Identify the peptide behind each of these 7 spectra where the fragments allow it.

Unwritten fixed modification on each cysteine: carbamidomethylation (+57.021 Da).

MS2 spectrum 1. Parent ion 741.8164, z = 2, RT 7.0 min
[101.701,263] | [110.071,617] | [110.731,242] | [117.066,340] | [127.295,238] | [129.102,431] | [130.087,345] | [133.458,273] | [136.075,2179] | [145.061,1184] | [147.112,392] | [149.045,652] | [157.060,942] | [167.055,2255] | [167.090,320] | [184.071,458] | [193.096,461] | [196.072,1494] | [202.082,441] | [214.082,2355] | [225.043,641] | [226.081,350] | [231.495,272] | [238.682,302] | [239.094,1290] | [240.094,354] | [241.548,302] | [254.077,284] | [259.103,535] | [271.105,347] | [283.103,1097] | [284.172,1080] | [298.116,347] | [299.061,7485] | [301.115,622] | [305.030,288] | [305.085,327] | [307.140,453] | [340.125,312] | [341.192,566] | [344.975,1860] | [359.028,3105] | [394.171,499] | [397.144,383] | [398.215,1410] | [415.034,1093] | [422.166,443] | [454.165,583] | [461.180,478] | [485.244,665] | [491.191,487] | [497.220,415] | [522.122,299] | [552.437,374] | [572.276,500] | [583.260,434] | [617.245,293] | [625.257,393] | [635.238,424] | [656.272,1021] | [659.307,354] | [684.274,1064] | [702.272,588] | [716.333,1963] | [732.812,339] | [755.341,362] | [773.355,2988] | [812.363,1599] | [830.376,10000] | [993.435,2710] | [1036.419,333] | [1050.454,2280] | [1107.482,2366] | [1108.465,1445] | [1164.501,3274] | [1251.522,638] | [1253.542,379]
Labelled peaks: [(147.112, "y1"), (284.172, "y2"), (341.192, "y3"), (398.215, "y4"), (485.244, "y5"), (572.276, "y6"), (659.307, "y7"), (716.333, "y8"), (773.355, "y9"), (830.376, "y10"), (993.435, "y11"), (497.220, "y11^2+"), (1050.454, "y12"), (1107.482, "y13"), (1164.501, "y14"), (1251.522, "y15"), (145.061, "b2"), (129.102, "y1-H2O"), (130.087, "y1-NH3"), (755.341, "y9-H2O"), (812.363, "y10-H2O"), (214.082, "b3-H2O"), (301.115, "b4-H2O"), (635.238, "b8-H2O"), (117.066, "a2"), (732.812, "precursor-H2O^2+"), (184.071, "int. SGG-H2O"), (202.082, "int. SGG"), (259.103, "int. SGGG"), (110.071, "Imm-H"), (136.075, "Imm-Y")]
Leading candidate: GSSSGGGYGGGSSSGGHK (99%)
PTMs: none
Precursor error: +3.5 ppm
Intensity explained: 54%
Taxon: Homo sapiens
Precursor neutral mass: 1481.618 Da

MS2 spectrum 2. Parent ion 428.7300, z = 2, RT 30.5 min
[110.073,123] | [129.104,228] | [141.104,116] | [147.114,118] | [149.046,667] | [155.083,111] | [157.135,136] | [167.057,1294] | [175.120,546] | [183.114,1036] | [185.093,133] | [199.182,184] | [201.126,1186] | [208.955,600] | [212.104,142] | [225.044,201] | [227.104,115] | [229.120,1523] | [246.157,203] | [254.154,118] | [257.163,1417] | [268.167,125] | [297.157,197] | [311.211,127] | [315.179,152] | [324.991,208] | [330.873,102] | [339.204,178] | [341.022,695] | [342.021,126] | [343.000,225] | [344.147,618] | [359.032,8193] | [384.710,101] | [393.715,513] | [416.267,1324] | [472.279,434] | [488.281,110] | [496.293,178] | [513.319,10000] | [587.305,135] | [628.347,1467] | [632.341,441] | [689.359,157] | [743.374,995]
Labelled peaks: [(175.120, "y1"), (246.157, "y2"), (416.267, "y4"), (513.319, "y5"), (257.163, "y5^2+"), (628.347, "y6"), (743.374, "y7"), (229.120, "b2"), (344.147, "b3"), (496.293, "y5-NH3"), (201.126, "a2"), (155.083, "int. PG"), (268.167, "int. PGL"), (339.204, "int. PGLA")]
Leading candidate: LDDPGLAR (99%)
PTMs: none
Precursor error: +0.5 ppm
Intensity explained: 54%
Taxon: Homo sapiens
Precursor neutral mass: 855.445 Da

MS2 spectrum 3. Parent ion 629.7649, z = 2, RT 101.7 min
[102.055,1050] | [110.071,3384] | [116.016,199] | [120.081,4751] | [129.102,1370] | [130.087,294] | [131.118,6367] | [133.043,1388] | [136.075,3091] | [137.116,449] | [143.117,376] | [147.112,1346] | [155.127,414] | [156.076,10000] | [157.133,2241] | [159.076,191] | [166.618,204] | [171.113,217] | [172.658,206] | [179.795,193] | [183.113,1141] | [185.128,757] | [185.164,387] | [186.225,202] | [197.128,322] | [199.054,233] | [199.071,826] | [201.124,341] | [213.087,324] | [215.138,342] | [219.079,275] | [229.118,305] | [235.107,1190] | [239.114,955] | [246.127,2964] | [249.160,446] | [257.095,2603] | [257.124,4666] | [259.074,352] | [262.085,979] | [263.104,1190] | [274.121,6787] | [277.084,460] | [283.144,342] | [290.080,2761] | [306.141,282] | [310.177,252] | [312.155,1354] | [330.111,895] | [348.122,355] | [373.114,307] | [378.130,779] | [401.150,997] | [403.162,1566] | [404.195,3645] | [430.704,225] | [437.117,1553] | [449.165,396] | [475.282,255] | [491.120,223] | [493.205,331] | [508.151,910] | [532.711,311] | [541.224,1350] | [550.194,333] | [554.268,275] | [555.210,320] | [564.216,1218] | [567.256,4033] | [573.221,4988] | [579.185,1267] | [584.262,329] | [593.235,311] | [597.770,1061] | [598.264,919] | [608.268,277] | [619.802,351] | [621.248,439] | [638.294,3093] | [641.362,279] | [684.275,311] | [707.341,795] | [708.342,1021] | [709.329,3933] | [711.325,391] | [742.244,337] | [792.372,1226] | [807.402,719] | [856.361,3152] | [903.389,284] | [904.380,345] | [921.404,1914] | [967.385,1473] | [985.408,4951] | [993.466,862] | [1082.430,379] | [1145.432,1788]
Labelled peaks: [(156.076, "y1"), (257.124, "y2"), (404.195, "y3"), (567.256, "y4"), (638.294, "y5"), (709.329, "y6"), (856.361, "y7"), (985.408, "y8"), (493.205, "y8^2+"), (1145.432, "y9"), (573.221, "y9^2+"), (274.121, "b2"), (403.162, "b3"), (550.194, "b4"), (239.114, "y2-H2O"), (921.404, "y8-CH4SO"), (967.385, "y8-H2O"), (541.224, "y9-CH4SO^2+"), (564.216, "y9-H2O^2+"), (246.127, "a2"), (219.079, "int. M[+15.9949]A"), (235.107, "int. AY"), (259.074, "int. EM[+15.9949]-H2O"), (262.085, "int. CE-CO"), (277.084, "int. EM[+15.9949]"), (290.080, "int. CE"), (330.111, "int. EM[+15.9949]A-H2O"), (348.122, "int. EM[+15.9949]A"), (437.117, "int. CEM[+15.9949]"), (508.151, "int. CEM[+15.9949]A"), (102.055, "Imm-E"), (110.071, "Imm-H"), (120.081, "Imm-F"), (133.043, "Imm-C(cam)"), (136.075, "Imm-Y")]
Leading candidate: ICEM[+15.9949]AAYFTH (99%)
PTMs: oxidation on M4
Precursor error: -0.5 ppm
Intensity explained: 67%
Taxon: Homo sapiens
Precursor neutral mass: 1257.515 Da

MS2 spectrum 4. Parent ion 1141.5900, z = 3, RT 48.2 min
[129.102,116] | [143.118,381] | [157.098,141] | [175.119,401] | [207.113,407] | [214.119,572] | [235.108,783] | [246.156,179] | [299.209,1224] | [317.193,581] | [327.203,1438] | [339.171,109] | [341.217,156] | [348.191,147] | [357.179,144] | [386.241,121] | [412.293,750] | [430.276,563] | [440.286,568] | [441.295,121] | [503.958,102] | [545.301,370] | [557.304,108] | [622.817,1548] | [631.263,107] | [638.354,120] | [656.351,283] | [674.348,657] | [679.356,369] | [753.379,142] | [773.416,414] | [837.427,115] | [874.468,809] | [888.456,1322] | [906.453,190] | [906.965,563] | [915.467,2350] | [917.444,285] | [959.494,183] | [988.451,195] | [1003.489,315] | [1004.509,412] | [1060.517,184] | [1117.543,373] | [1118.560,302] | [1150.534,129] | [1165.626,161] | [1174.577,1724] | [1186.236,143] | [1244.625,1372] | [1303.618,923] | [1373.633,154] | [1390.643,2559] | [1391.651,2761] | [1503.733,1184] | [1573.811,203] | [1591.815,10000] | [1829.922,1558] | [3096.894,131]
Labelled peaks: [(175.119, "y1"), (246.156, "y2"), (317.193, "y3"), (430.276, "y4"), (545.301, "y5"), (674.348, "y6"), (773.416, "y7"), (874.468, "y8"), (1117.543, "y10"), (1174.577, "y11"), (1303.618, "y12"), (1390.643, "y13"), (1503.733, "y14"), (837.427, "y16^2+"), (1829.922, "y18"), (915.467, "y18^2+"), (1373.633, "y13-NH3"), (906.453, "y18-H2O^2+"), (906.965, "y18-NH3^2+"), (214.119, "int. GVG"), (327.203, "int. GVGI"), (1391.651, "y13 13C")]
Leading candidate: [+43.0058]-M[+15.9949]VTGDHPITAKAIAKGVGIISEGNETVEDIAAR (99%)
PTMs: carbamylation on the N-terminus and oxidation on M1
Precursor error: -0.9 ppm
Intensity explained: 47%
Precursor neutral mass: 3421.748 Da

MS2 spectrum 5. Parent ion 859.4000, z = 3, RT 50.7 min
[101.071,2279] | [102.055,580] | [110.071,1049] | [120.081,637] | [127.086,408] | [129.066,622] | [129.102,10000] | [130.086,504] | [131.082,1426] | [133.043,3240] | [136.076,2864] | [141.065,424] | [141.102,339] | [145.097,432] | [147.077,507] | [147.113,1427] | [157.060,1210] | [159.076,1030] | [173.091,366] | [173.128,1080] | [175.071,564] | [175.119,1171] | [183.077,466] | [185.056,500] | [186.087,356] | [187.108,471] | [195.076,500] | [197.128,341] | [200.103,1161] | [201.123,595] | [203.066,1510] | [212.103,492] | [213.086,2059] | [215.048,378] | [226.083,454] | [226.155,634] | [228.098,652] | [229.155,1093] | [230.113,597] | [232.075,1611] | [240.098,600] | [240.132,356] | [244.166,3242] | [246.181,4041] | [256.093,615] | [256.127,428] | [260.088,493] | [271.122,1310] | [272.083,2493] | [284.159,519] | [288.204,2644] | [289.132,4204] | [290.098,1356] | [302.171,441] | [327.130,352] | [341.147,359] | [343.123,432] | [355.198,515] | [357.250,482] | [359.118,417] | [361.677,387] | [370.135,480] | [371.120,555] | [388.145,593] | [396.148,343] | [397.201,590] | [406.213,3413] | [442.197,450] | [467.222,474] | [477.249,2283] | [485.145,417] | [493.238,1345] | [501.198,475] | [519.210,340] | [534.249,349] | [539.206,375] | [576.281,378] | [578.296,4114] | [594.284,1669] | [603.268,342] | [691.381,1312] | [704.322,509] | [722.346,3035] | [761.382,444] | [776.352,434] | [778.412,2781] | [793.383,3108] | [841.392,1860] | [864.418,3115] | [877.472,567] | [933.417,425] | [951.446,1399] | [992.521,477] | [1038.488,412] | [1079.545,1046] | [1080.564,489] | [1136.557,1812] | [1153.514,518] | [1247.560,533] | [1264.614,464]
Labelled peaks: [(246.181, "y2"), (406.213, "y3"), (477.249, "y4"), (578.296, "y5"), (691.381, "y6"), (778.412, "y7"), (877.472, "y8"), (992.521, "y9"), (1079.545, "y10"), (1136.557, "y11"), (1264.614, "y12"), (493.238, "b5"), (594.284, "b6"), (722.346, "b7"), (361.677, "b7^2+"), (793.383, "b8"), (397.201, "b8^2+"), (864.418, "b9"), (951.446, "b10"), (1038.488, "b11"), (1153.514, "b12"), (229.155, "y2-NH3"), (761.382, "y7-NH3"), (576.281, "b6-H2O"), (289.132, "b6-NH3^2+"), (776.352, "b8-NH3"), (467.222, "b10-H2O^2+"), (131.082, "int. AS-CO"), (141.065, "int. AS-H2O"), (145.097, "int. TA-CO"), (147.077, "int. SS-CO"), (157.060, "int. SS-H2O"), (159.076, "int. AS"), (173.091, "int. TA"), (173.128, "int. SL-CO"), (175.071, "int. SS"), (185.056, "int. SD-H2O"), (186.087, "int. QG"), (187.108, "int. VS"), (200.103, "int. QA"), (201.123, "int. SL"), (203.066, "int. SD"), (212.103, "int. TQ-H2O"), (230.113, "int. TQ"), (232.075, "int. AC"), (260.088, "int. GSD"), (284.159, "int. SLT-H2O"), (290.098, "int. SSD"), (302.171, "int. SLT"), (388.145, "int. QGSD"), (101.071, "Imm-Q"), (133.043, "Imm-C(cam)"), (136.076, "Imm-Y")]
Leading candidate: KGGSYTQAASSDSAQGSDVSLTACKV picked at isotope +1 (70%) / KGGSYTQAASSDSAQ[+0.9840]GSDVSLTACKV (20%)
The 1 Da shift has two readings: isotope or deamidation.
Taxon: Homo sapiens
Precursor neutral mass: 2575.178 Da (M+1 peak)

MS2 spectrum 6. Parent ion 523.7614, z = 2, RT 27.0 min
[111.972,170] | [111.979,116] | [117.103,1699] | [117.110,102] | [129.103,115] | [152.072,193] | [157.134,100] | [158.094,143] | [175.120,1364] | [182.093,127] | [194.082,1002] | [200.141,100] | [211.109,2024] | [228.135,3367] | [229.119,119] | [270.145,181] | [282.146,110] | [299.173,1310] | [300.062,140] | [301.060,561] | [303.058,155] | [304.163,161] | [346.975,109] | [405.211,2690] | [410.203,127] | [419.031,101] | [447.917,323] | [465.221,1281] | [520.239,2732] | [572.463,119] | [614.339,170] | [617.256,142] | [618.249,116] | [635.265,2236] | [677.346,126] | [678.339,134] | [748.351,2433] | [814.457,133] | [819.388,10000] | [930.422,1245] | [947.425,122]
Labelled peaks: [(175.120, "y1"), (304.163, "y2"), (405.211, "y3"), (520.239, "y4"), (635.265, "y5"), (748.351, "y6"), (819.388, "y7"), (228.135, "b2"), (299.173, "b3"), (158.094, "y1-NH3"), (617.256, "y5-H2O"), (930.422, "y8-NH3"), (465.221, "y8-H2O^2+"), (211.109, "b2-NH3"), (282.146, "b3-NH3"), (200.141, "a2"), (229.119, "int. LD")]
Leading candidate: VQALDDTER (99%)
PTMs: none
Precursor error: +4.1 ppm
Intensity explained: 83%
Taxon: Homo sapiens
Precursor neutral mass: 1045.508 Da

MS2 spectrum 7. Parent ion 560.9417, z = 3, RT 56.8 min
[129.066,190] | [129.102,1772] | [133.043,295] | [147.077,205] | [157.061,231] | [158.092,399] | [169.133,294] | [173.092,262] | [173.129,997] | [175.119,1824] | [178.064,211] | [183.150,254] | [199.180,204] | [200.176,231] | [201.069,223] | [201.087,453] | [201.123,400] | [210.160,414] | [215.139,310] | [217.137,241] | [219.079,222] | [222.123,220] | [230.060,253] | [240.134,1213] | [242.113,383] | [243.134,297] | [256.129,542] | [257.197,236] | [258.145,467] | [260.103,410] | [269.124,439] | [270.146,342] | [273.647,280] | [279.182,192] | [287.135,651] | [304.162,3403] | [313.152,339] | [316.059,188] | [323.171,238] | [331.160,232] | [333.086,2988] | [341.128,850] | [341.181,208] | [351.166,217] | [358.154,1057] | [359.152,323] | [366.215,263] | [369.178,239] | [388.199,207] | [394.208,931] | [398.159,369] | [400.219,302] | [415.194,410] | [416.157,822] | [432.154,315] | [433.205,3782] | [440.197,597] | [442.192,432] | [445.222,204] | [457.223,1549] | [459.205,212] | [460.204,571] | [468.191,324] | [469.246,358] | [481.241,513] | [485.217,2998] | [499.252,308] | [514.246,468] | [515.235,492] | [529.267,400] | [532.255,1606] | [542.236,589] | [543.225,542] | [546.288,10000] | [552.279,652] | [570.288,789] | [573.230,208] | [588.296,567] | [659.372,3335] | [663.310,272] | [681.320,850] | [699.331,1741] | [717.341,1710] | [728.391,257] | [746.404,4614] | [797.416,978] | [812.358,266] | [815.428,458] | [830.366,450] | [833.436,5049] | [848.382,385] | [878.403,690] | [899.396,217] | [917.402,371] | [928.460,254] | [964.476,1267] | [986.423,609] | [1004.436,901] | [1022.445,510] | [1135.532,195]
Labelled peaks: [(175.119, "y1"), (304.162, "y2"), (433.205, "y3"), (546.288, "y4"), (273.647, "y4^2+"), (659.372, "y5"), (746.404, "y6"), (833.436, "y7"), (964.476, "y8"), (258.145, "b2"), (588.296, "b6"), (717.341, "b7"), (848.382, "b8"), (1022.445, "b10"), (1135.532, "b11"), (158.092, "y1-NH3"), (287.135, "y2-NH3"), (415.194, "y3-H2O"), (529.267, "y4-NH3"), (728.391, "y6-H2O"), (815.428, "y7-H2O"), (240.134, "b2-H2O"), (341.181, "b3-H2O"), (499.252, "b5-H2O"), (570.288, "b6-H2O"), (699.331, "b7-H2O"), (830.366, "b8-H2O"), (917.402, "b9-H2O"), (459.205, "b9-H2O^2+"), (1004.436, "b10-H2O"), (173.092, "int. TA"), (173.129, "int. SI-CO"), (201.069, "int. MS-H2O"), (201.087, "int. AE"), (201.123, "int. SI"), (215.139, "int. LE-CO"), (219.079, "int. MS"), (243.134, "int. LE"), (331.160, "int. TGTA")]
Leading candidate: Q[+0.9840]KTGTAEMSSILEER (99%)
PTMs: deamidation on Q1
Precursor error: -0.2 ppm
Intensity explained: 60%
Taxon: Homo sapiens
Precursor neutral mass: 1679.803 Da

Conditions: Derived from Homo sapiens. The spectra were recorded with HCD fragmentation.